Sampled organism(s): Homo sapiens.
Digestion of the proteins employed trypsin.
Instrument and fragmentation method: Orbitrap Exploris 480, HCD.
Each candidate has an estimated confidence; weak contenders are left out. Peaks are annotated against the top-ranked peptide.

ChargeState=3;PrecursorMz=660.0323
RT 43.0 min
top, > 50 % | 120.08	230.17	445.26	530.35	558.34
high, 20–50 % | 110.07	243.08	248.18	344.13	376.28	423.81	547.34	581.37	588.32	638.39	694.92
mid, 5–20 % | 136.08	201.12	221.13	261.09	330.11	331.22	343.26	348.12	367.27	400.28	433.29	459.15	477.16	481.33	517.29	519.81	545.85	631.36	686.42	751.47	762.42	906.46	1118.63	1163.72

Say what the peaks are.
376.28 -> y1 | 367.27 -> y2^2+ | 423.81 -> y3^2+ | 481.33 -> y4^2+ | 545.85 -> y5^2+ | 581.37 -> y6^2+ | 638.39 -> y7^2+ | 694.92 -> y8^2+ | 751.47 -> y9^2+ | 261.09 -> b2 | 477.16 -> b4 | 686.42 -> y8-NH3^2+ | 243.08 -> b2-H2O | 344.13 -> b3-H2O | 459.15 -> b4-H2O | 330.11 -> internal MTD-H2O | 348.12 -> internal MTD | 230.17 -> cleaved tag

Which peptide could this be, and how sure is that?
{"[Acetyl]-SMTDLLNAEDIK[TMT6plex]K[TMT6plex]": "90%"}

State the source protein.
Parvalbumin alpha (PVALB, P20472), residues 2 to 14.